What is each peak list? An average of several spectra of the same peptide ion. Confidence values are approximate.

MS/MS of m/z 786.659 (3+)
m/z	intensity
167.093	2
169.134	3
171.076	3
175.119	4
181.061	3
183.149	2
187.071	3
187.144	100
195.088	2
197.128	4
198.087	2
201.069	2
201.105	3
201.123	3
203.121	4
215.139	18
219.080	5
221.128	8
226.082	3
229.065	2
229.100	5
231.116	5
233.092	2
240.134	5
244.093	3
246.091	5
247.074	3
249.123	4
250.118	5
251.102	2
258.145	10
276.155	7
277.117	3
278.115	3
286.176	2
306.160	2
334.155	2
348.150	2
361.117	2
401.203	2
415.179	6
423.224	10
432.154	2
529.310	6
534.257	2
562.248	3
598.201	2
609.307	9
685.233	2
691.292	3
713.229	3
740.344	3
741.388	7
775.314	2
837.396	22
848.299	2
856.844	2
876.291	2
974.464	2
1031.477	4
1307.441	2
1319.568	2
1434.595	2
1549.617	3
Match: TIADMNYDDC[Carbamidomethyl]QGHPMWFEK (almost certain, 99%)
Modified residues: carbamidomethylation on C10 | Chemical formula: C102H144N26O33S3 | Intensity explained: 76% | Bond coverage: 14 of 18 | Protein: Trimethylamine-N-oxide reductase 1 (torA, P33225) | Position in protein: 657-675 | Organism: Escherichia coli | Order not shown by the fragments: T1-I2, M5-N6, C10-Q11, E18-K19
Assigned peaks: int(GH-CO) 167.093, int(AD) 187.071, a_2 187.144, int(GH) 195.088, b_2-H2O 197.128, int(PM-CO) 201.105, b_2 215.139, int(DM-CO) 219.080, int(PM) 229.100, int(MN) 246.091, int(DM) 247.074, int(FE-CO) 249.123, int(NY-CO) 250.118, y_2-H2O 258.145, y_2 276.155, int(FE) 277.117, int(NY) 278.115, b_3 286.176, int(WF-CO) 306.160, int(WF) 334.155, int(DMN) 361.117, b_4 401.203, int(PMW) 415.179, y_3 423.224, int(ADMN) 432.154, int(PMWF) 562.248, y_4 609.307, int(PMWFE) 691.292, y_5 740.344, y_12++ 775.314, y_6 837.396, y_13++ 856.844, y_7 974.464, y_8 1031.477, y_10 1319.568, y_11 1434.595, y_12 1549.617

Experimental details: Sample from Escherichia coli. Peptides were fragmented with HCD.